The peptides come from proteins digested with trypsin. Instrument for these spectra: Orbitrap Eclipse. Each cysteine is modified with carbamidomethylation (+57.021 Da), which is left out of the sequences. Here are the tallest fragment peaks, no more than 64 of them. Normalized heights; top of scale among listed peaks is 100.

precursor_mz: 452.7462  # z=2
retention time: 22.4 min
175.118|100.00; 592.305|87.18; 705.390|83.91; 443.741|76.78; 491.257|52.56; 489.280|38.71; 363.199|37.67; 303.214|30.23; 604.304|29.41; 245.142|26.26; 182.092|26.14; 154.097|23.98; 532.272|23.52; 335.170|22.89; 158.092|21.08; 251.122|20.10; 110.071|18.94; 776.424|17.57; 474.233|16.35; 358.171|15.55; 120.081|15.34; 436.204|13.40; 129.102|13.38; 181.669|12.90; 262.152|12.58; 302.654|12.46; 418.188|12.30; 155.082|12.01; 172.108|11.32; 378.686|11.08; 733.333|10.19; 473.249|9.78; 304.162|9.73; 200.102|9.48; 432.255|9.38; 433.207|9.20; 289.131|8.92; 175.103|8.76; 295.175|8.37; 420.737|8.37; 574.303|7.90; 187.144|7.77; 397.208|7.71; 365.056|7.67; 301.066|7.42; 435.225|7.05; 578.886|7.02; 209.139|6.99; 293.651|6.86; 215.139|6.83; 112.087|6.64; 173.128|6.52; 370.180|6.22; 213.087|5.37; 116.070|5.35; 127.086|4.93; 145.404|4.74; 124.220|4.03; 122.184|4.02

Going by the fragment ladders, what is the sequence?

A precursor at m/z 452.7462 with charge 2+ means a neutral mass of 903.478 Da.

Series: y; read from: C-terminus; start: water plus a proton (19.018):
y1 175.118: +156.100 = R
y2 262.152: +87.034 = S
y3 363.199: +101.047 = T
y4 491.257: +128.058 = Q
y5 592.305: +101.048 = T
y6 705.390: +113.085 = L/I
y7 776.424: +71.034 = A
Last y -> MH+ (whole peptide): 128.06 = Q

The peptide in the match is QALTQTSR, at 903.477 Da by calculation. These steps cannot tell L from I.

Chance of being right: 99%
Fragment assignments: y_1 = 175.118 | y_5 = 592.305 | y_6 = 705.390 | precursor-H2O^2+ = 443.741 | y_4 = 491.257 | y_3 = 363.199 | b_2-H2O = 182.092 | y_1-NH3 = 158.092 | y_7 = 776.424 | y_4-NH3 = 474.233 | y_2 = 262.152 | a_2 = 172.108 | y_4-H2O = 473.249 | b_2 = 200.102 | b_3-H2O = 295.175 | internal LT-CO = 187.144 | b_4-NH3 = 397.208 | internal LT = 215.139 | Imm-R-NH3 = 112.087